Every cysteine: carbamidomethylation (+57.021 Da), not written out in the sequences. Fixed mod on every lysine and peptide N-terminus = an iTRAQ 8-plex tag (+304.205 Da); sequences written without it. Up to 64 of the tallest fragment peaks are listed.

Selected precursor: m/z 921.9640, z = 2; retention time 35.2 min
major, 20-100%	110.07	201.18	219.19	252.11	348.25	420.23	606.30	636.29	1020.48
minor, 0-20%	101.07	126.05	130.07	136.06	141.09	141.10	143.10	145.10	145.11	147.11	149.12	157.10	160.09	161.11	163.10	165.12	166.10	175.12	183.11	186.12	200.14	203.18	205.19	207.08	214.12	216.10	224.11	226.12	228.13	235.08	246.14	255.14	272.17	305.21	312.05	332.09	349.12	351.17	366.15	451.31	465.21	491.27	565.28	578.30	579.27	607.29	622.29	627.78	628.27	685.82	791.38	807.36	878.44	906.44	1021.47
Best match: DADSNVNHNVININ (secure, 99%)
Mods: only the fixed ones
Molecular formula: C69[13C]7H123N24[15N]O28
Explained intensity: 53%
Bonds covered: 10 of 13
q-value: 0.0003
Observed mass: 1841.913 Da
Order taken from the database: S4-N5, I11-N12, I13-N14
Identified fragments:
110.07  immonium H
636.29  b9++
420.23  b1
1020.48  b7
606.30  b3
252.11  internal-NH
906.44  b6
807.36  b5
228.13  y2-H2O
685.82  b10++
579.27  b8++
214.12  internal-NV
627.78  b9-NH3++
186.12  internal-NV-CO
491.27  b2
246.14  y2
224.11  internal-NH-CO
366.15  internal-NHN
578.30  a3
351.17  internal-VNH
878.44  a6

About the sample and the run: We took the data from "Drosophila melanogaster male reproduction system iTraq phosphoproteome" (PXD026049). Material from Drosophila melanogaster was analysed. Conditions of this sample: material: male reproductive system (testis, accessory gland, ejaculatory duct, ejaculatory bulb); extract: TiO2 phosphopeptide enrichment; mixed conditions: Wolbachia wMel-infected and uninfected males, 3 replicates each. Proteins were digested with trypsin. Precursors were fragmented using HCD; instrument: Q Exactive HF.